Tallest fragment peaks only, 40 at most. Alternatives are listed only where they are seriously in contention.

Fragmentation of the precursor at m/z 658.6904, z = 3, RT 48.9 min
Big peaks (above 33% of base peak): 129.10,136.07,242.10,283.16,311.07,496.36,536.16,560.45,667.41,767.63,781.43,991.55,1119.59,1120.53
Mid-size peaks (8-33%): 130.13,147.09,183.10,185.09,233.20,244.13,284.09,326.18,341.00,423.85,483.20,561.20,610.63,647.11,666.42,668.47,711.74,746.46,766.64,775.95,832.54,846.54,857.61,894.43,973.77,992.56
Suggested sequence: KYFLQTTTPLDYEKVK (confidence 90%)
Mods: none
Calculated monoisotopic mass: 1973.0510 Da
Bonds covered: 6 of 15
From protein: Protocadherin 1 (Pcdh1, F7BJK1)
Protein positions: 294-309
Neutral mass: 1973.049 Da
Order not fixed by the main ion series: K1-L4, L10-D11, Y12-V15
Peaks accounted for:
136.07: imm. Y
129.10: y(1)-H2O
991.55: y(8)
496.36: y(8)^2
781.43: y(6) or b(6)
992.56: y(8) iso1
147.09: y(1)
341.00: b(5)^2
711.74: y(12)^2
666.42: y(5)
894.43: y(7)
483.20: b(8)-H2O^2

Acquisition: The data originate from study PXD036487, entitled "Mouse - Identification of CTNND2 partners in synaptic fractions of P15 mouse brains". The sample was taken from Mus musculus. The sample: strain: Swiss; material: brain synaptic membrane fraction; time: postnatal day 15. Digestion was done with trypsin. Run on Orbitrap Fusion, fragmented with HCD. Fragment tolerance: 0.5 m/z.